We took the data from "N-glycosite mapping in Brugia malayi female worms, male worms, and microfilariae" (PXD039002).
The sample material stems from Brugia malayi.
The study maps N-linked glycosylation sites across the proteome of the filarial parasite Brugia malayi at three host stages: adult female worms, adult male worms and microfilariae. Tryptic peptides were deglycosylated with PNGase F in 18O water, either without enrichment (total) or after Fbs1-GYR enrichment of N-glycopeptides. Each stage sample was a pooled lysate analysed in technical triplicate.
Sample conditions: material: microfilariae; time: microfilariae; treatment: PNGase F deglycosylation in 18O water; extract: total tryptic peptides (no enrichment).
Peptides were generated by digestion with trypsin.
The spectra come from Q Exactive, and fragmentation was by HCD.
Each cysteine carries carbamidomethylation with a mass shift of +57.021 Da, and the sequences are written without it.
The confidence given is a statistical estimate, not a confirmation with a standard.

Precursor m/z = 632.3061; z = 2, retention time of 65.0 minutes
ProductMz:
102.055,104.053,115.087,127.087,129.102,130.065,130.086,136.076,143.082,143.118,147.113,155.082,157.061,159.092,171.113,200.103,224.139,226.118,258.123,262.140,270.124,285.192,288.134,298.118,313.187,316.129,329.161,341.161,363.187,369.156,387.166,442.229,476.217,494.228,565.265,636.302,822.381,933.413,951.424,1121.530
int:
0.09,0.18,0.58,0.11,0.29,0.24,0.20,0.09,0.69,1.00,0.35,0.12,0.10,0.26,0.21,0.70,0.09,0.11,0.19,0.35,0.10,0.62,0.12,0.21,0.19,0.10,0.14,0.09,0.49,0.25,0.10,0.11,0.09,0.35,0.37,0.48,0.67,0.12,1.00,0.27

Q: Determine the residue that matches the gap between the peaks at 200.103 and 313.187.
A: The match is leucine or isoleucine (L/I): gap 113.084, residue mass 113.084.

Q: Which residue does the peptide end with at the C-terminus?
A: K = lysine.

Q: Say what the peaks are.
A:
internal GI-CO 143.118
y8 951.424
b3 200.103
b2 143.082
y7 822.381
a4 285.192
a2 115.087
y3 363.187
y6 636.302
y5 565.265
y2 262.140
y1 147.113
y4 494.228
y1-H2O 129.102
y10 1121.530
imm W 159.092
internal EWA-H2O 369.156
internal EW-H2O 298.118
internal GI 171.113
y1-NH3 130.086
b4 313.187
internal WA 258.123
imm M 104.053
internal WAA 329.161
y8-H2O 933.413
internal EW-CO 288.134
b5 442.229
internal EWA 387.166
internal EW 316.129
y8++ 476.217
imm E 102.055

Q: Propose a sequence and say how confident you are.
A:
- AAGIEWAAMTDK - 99%

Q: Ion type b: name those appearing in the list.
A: b2, b3, b4 and b5.

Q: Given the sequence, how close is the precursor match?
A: The calculated m/z equals 632.3055; accordingly, the error equals +0.9 ppm.